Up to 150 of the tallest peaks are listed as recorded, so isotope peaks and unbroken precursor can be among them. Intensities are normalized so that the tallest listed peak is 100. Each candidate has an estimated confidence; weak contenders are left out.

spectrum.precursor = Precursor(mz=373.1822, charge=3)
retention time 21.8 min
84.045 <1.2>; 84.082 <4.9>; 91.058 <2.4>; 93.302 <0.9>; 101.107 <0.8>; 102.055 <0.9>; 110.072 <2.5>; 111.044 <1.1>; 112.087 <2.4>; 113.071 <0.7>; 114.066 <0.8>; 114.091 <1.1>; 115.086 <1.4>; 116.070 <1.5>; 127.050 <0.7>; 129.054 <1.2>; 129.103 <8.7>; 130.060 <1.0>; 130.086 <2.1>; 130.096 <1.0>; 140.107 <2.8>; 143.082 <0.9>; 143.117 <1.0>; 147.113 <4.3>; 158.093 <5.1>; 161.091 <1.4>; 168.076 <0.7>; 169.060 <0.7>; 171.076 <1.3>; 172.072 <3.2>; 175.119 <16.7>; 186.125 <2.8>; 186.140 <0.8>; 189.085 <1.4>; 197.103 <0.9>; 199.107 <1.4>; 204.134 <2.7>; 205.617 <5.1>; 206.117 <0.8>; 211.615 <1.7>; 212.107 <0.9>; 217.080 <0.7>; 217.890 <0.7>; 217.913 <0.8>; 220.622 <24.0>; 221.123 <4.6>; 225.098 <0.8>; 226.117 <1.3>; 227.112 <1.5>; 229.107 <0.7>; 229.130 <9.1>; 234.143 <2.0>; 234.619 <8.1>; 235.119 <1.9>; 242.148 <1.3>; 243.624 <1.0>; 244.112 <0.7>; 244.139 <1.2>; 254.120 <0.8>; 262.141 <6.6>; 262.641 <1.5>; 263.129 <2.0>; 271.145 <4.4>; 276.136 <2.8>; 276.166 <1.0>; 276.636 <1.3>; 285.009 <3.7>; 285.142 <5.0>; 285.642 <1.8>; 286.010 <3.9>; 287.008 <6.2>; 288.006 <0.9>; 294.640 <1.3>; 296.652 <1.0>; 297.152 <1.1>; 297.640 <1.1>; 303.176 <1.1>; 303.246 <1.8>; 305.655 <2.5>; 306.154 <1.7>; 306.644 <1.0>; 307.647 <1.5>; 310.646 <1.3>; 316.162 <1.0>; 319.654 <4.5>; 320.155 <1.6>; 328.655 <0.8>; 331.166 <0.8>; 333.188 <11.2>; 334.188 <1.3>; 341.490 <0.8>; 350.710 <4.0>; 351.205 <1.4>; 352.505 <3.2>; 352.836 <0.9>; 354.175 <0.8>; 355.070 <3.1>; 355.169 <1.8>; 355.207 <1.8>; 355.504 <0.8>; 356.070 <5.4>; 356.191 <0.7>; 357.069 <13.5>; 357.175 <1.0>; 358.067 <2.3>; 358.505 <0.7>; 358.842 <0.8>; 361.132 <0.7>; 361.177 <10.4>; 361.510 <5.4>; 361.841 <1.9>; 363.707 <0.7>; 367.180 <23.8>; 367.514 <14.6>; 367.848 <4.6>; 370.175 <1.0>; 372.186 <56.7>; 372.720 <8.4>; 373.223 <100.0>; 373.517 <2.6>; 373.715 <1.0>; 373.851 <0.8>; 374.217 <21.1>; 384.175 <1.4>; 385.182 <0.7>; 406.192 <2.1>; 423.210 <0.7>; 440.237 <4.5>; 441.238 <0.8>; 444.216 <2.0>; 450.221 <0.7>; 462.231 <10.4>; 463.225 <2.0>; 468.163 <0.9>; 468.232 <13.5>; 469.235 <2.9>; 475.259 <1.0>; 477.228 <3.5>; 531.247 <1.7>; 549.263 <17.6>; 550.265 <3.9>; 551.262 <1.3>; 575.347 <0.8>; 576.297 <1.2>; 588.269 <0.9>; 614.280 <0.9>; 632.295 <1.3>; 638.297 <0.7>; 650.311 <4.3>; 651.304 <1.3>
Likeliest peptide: SRSHTSEGTR
Confidence: very high
Alternatives: none
Error: -2.2 ppm
Explained intensity: 30%
Bond coverage: 8 of 9
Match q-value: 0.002
Protein: Protein NDRG1 (NDRG1, Q92597)
Organism: Homo sapiens
Observed mass: 1116.525 Da
Stretches of unproven order: S1-R2
Annotation:
84.045	E-H2O immonium
102.055	E immonium
110.072	H immonium
112.087	R-NH3 immonium
158.093	y_1-NH3
175.119	y_1
227.112	b_2-NH3
234.619	b_4 2+
235.119	b_4 2+ isotope
244.139	b_2
263.129	y_7 3+
276.136	b_5-H2O 2+
276.166	y_2
276.636	b_5-H2O 2+ isotope
285.142	b_5 2+
285.642	b_5 2+ isotope
303.176	a_3
316.162	y_3-NH3
319.654	b_6-H2O 2+
320.155	b_6-H2O 2+ isotope
328.655	b_6 2+
333.188	y_3
367.180	precursor-H2O 3+
367.514	precursor-H2O 3+ isotope
367.848	precursor-H2O 3+ 2nd isotope
384.175	b_7-H2O 2+
440.237	a_4
441.238	a_4 isotope
444.216	y_4-H2O
450.221	b_4-H2O
462.231	y_4
468.232	b_4
469.235	b_4 isotope
531.247	y_5-H2O
549.263	y_5
550.265	y_5 isotope
632.295	y_6-H2O
638.297	b_6-H2O
650.311	y_6

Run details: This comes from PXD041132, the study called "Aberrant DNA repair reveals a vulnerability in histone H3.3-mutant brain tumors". The sample comes from Homo sapiens. Experimental condition: strain: U2OS; material: cells (histone gel bands from total extract). The peptides come from proteins digested with trypsin. For these measurements the instrument was Q Exactive HF and fragmentation was done by HCD.